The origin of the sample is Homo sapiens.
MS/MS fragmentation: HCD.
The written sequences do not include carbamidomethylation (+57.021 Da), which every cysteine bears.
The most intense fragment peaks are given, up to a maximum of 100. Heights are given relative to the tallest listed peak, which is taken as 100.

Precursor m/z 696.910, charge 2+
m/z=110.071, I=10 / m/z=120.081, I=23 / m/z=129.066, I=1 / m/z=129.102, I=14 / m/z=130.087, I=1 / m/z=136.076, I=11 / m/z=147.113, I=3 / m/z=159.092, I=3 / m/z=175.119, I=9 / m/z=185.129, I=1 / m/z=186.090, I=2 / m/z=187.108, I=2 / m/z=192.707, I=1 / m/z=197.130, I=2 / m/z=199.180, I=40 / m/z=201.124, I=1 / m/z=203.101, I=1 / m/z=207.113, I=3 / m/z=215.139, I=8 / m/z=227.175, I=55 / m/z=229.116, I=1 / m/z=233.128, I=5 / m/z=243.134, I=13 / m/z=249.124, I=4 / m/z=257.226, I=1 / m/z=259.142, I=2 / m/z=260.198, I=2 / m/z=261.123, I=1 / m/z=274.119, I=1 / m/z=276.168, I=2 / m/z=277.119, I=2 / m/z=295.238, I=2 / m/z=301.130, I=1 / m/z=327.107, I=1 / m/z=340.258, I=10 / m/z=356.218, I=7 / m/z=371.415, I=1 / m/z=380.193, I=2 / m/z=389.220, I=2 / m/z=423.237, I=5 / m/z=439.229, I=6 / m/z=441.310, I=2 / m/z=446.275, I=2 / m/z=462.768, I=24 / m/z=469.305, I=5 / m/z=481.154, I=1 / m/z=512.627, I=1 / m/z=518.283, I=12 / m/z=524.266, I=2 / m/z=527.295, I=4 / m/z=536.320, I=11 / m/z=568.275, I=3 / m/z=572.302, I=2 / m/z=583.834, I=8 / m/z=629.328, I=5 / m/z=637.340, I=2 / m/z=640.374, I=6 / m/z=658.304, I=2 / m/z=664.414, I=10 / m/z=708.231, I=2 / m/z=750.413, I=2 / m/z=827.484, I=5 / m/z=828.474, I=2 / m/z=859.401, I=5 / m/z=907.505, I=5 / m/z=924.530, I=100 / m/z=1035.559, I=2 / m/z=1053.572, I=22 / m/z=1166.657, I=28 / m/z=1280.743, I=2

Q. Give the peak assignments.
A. {"536.320": "y4", "664.414": "y5", "827.484": "y6", "924.530": "y7", "462.768": "y7^2", "1053.572": "y8", "527.295": "y8^2", "1166.657": "y9", "583.834": "y9^2", "640.374": "y10^2", "227.175": "b2", "340.258": "b3", "469.305": "b4", "129.066": "y1-18", "243.134": "y2-17", "356.218": "y3-17", "907.505": "y7-17", "1035.559": "y8-18", "518.283": "y8-18^2", "199.180": "a2", "441.310": "a4", "389.220": "int. PYK", "136.076": "imm(Y)"}

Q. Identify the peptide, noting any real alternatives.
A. ILLEPYKYLLQ
Estimated confidence: very high
Lower-ranked matches: n/a